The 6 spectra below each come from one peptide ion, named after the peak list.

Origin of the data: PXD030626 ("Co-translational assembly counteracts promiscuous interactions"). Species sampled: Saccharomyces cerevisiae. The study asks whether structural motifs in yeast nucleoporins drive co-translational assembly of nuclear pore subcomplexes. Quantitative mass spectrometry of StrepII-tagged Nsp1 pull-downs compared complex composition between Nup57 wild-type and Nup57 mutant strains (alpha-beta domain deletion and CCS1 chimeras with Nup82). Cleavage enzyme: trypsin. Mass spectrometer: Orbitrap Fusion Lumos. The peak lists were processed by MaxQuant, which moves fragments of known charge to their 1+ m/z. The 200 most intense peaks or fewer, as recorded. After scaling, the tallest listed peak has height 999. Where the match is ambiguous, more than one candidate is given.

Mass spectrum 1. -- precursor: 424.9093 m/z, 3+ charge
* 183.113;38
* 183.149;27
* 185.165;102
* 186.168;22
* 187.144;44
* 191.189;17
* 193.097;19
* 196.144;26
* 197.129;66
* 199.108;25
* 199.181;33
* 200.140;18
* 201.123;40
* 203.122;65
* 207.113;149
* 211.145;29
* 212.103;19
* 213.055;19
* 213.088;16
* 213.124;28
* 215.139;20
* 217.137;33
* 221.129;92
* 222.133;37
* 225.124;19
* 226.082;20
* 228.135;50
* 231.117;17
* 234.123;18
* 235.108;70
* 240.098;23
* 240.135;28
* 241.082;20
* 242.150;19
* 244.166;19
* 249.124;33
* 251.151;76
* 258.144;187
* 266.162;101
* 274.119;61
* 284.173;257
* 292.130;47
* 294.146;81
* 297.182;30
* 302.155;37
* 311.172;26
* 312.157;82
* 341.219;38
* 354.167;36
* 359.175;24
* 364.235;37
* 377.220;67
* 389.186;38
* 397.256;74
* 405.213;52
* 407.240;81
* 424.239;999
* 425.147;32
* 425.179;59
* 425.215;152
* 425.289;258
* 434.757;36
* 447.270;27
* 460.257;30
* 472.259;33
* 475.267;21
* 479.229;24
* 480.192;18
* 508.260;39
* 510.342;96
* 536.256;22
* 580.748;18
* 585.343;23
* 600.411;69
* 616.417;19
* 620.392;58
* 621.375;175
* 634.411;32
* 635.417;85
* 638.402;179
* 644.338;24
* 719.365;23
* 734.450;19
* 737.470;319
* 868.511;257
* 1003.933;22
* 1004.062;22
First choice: FSGLMVQLLHK - 99%
Peak labels: 284.173 (y(2)), 397.256 (y(3)), 510.342 (y(4)), 638.402 (y(5)), 737.470 (y(6)), 868.511 (y(7)), 434.757 (y(7)^2), 235.108 (b(2)), 292.130 (b(3)), 405.213 (b(4)), 536.256 (b(5)), 266.162 (y(2)-H2O), 621.375 (y(5)-NH3), 274.119 (b(3)-H2O), 207.113 (a(2)), 377.220 (a(4)), 508.260 (a(5)), 200.140 (int(VQ-CO)), 203.122 (int(MV-CO)), 228.135 (int(VQ)), 231.117 (int(MV)), 240.135 (int(SGL-H2O)), 242.150 (int(QL)), 251.151 (int(LH)), 258.144 (int(SGL)), 302.155 (int(GLM)), 341.219 (int(VQL)), 359.175 (int(MVQ)), 364.235 (int(LLH)), 389.186 (int(SGLM)), 472.259 (int(LMVQ))

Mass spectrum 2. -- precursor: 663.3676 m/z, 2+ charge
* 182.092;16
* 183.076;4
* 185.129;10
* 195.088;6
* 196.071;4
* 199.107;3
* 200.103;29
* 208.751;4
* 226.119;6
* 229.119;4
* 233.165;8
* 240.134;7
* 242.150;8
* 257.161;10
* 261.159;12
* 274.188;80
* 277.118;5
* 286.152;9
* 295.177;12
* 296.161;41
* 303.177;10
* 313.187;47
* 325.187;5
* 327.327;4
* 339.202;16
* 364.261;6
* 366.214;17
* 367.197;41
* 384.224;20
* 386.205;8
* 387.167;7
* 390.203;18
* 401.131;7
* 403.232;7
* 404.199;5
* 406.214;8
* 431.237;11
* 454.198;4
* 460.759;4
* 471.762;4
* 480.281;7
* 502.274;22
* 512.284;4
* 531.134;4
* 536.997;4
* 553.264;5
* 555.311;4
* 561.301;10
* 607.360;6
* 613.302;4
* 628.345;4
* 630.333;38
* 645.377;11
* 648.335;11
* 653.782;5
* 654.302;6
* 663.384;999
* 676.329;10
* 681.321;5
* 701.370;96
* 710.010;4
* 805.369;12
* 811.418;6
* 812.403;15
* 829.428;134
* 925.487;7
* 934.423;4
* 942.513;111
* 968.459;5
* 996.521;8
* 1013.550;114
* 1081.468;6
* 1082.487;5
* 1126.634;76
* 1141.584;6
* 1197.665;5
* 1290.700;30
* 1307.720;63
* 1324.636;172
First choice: QALALQAQAQQR - 99%
Peak labels: 303.177 (y(2)), 431.237 (y(3)), 502.274 (y(4)), 630.333 (y(5)), 701.370 (y(6)), 829.428 (y(7)), 942.513 (y(8)), 471.762 (y(8)^2), 1013.550 (y(9)), 1126.634 (y(10)), 1197.665 (y(11)), 200.103 (b(2)), 313.187 (b(3)), 384.224 (b(4)), 286.152 (y(2)-NH3), 613.302 (y(5)-NH3), 812.403 (y(7)-NH3), 925.487 (y(8)-NH3), 996.521 (y(9)-NH3), 555.311 (y(10)-NH3^2), 182.092 (b(2)-H2O), 183.076 (b(2)-NH3), 295.177 (b(3)-H2O), 296.161 (b(3)-NH3), 366.214 (b(4)-H2O), 367.197 (b(4)-NH3), 480.281 (b(5)-NH3), 607.360 (b(6)-H2O), 185.129 (int(AL)), 242.150 (int(LQ))

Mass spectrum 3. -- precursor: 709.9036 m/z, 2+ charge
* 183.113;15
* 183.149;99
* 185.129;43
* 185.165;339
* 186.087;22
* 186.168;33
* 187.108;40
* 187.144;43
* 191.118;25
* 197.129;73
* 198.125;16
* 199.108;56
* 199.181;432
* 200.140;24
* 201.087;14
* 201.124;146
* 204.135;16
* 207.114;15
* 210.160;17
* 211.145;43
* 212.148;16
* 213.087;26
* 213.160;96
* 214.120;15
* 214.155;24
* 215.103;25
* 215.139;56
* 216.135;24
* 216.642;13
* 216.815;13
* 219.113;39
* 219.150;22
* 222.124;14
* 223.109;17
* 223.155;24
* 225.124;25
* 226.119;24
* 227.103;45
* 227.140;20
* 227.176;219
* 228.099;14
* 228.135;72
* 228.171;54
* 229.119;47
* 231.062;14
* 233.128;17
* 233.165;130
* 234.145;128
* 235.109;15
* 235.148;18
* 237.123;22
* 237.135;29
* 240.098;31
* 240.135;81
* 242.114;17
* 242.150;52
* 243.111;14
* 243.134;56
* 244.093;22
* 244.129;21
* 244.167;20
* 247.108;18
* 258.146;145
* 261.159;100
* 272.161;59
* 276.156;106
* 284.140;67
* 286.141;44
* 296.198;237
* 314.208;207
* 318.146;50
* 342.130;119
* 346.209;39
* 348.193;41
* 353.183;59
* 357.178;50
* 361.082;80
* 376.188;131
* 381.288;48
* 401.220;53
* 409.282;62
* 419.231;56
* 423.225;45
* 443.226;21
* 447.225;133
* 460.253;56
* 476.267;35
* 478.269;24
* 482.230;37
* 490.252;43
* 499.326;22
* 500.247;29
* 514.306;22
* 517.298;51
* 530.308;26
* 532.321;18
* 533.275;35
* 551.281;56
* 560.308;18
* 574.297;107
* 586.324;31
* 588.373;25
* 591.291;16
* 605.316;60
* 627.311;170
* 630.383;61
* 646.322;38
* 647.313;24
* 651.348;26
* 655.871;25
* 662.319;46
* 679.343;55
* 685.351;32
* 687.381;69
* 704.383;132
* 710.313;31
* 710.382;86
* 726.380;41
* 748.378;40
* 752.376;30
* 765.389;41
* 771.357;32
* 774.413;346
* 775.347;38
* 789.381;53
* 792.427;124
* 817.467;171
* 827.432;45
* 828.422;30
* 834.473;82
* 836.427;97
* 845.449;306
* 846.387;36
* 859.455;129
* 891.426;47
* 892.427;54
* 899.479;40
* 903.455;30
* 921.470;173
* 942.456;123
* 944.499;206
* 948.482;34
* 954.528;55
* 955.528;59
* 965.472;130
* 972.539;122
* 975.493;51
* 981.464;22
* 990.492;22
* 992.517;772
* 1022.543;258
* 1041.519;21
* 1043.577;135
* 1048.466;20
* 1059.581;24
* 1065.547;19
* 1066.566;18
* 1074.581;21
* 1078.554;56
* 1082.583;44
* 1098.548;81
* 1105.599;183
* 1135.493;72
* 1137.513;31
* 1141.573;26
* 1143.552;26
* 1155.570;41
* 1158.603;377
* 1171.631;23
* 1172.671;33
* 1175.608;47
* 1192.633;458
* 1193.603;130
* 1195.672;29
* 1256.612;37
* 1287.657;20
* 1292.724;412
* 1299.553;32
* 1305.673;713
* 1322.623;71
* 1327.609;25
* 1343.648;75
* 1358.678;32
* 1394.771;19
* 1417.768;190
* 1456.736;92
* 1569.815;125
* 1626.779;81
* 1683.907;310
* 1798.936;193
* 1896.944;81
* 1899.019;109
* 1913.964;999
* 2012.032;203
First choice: LISIFASLNNAQK - 99%
Peak labels: 346.209 (y(3)), 460.253 (y(4)), 574.297 (y(5)), 687.381 (y(6)), 774.413 (y(7)), 845.449 (y(8)), 423.225 (y(8)^2), 992.517 (y(9)), 1105.599 (y(10)), 1192.633 (y(11)), 227.176 (b(2)), 314.208 (b(3)), 258.146 (y(2)-NH3), 443.226 (y(4)-NH3), 827.432 (y(8)-H2O), 828.422 (y(8)-NH3), 975.493 (y(9)-NH3), 1175.608 (y(11)-NH3), 296.198 (b(3)-H2O), 409.282 (b(4)-H2O), 199.181 (a(2)), 272.161 (int(ASL)), 348.193 (int(SIF)), 419.231 (int(SIFA))

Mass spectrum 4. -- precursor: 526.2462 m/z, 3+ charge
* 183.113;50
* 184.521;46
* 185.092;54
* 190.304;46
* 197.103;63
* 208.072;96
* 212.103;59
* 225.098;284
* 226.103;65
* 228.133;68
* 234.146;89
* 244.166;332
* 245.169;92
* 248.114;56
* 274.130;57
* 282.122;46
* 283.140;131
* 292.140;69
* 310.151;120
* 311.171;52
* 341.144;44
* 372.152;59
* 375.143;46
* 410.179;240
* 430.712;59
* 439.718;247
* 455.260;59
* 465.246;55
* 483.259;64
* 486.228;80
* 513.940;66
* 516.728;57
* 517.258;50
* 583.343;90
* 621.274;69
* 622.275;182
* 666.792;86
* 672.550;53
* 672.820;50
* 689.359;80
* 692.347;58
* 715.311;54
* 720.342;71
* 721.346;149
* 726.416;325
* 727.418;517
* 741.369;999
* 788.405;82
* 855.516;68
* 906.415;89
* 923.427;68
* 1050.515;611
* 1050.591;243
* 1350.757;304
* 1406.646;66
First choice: LNQEWNADKEDSK - 90%
Peak labels: 234.146 (y(2)), 721.346 (y(6)), 906.415 (y(8)), 228.133 (b(2)), 666.792 (y(11)-NH3^2)

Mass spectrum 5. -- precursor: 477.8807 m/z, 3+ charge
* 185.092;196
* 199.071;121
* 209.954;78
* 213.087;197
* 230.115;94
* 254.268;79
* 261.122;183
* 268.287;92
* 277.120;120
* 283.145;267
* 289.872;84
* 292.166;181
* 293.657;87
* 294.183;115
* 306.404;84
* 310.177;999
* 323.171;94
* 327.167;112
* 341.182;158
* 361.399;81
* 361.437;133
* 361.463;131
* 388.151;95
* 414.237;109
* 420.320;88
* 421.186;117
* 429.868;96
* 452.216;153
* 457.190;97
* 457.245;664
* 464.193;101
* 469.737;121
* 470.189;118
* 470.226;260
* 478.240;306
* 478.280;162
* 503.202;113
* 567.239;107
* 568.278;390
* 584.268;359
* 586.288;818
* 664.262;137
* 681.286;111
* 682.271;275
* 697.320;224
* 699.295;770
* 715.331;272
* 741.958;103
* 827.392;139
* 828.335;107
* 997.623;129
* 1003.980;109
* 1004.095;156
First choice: ETKENDEEFYK - 90%
Peak labels: 310.177 (y(2)), 457.245 (y(3)), 586.288 (y(4)), 715.331 (y(5)), 292.166 (y(2)-H2O), 568.278 (y(4)-H2O), 697.320 (y(5)-H2O), 464.193 (y(7)-NH3^2), 213.087 (b(2)-H2O), 341.182 (b(3)-H2O), 470.226 (b(4)-H2O), 584.268 (b(5)-H2O), 699.295 (b(6)-H2O), 828.335 (b(7)-H2O), 277.120 (int(EF))

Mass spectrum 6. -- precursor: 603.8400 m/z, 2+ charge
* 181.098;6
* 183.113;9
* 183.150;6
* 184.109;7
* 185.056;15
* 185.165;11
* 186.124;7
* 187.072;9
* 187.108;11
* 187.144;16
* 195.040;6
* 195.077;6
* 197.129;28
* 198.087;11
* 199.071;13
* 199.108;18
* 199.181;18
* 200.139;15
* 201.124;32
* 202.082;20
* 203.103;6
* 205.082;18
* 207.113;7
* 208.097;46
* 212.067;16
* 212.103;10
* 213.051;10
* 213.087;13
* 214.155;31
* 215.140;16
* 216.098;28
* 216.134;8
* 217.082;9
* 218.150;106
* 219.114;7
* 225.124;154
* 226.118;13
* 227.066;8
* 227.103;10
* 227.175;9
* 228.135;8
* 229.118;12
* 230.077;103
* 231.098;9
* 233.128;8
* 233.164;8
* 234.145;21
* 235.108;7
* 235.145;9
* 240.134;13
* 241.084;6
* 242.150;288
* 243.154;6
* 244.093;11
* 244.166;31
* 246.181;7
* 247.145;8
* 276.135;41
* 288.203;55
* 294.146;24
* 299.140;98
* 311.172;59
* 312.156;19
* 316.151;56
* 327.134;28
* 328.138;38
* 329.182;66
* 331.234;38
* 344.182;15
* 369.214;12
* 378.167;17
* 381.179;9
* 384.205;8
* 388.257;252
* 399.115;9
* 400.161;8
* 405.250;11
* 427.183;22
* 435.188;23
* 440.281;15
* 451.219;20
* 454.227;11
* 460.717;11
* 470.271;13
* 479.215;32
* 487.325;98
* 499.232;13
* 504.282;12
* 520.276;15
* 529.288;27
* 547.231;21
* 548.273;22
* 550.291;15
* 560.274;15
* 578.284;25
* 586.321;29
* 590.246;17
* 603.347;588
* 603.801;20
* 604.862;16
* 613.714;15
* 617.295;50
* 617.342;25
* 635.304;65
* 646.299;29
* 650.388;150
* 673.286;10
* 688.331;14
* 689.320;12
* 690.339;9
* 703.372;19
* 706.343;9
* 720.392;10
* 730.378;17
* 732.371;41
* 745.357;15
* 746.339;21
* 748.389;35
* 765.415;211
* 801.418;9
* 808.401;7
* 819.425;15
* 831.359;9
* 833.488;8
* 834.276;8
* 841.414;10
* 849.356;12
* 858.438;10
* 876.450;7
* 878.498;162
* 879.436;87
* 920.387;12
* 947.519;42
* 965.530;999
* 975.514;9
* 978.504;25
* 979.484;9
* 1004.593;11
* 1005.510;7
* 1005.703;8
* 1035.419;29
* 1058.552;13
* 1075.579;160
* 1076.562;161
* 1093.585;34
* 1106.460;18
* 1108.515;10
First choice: LQSLDYVGIAK - 99%
Peak labels: 218.150 (y(2)), 331.234 (y(3)), 388.257 (y(4)), 487.325 (y(5)), 244.166 (y(5)^2), 650.388 (y(6)), 765.415 (y(7)), 878.498 (y(8)), 965.530 (y(9)), 1093.585 (y(10)), 242.150 (b(2)), 329.182 (b(3)), 819.425 (b(7)), 876.450 (b(8)), 200.139 (y(2)-H2O), 201.124 (y(2)-NH3), 748.389 (y(7)-NH3), 947.519 (y(9)-H2O), 1075.579 (y(10)-H2O), 1076.562 (y(10)-NH3), 225.124 (b(2)-NH3), 311.172 (b(3)-H2O), 312.156 (b(3)-NH3), 801.418 (b(7)-H2O), 858.438 (b(8)-H2O), 214.155 (a(2)), 198.087 (int(QS-H2O)), 216.098 (int(QS)), 229.118 (int(LD)), 316.151 (int(SLD)), 378.167 (int(DYV)), 435.188 (int(DYVG)), 479.215 (int(SLDY)), 243.154 (b(2) 13C)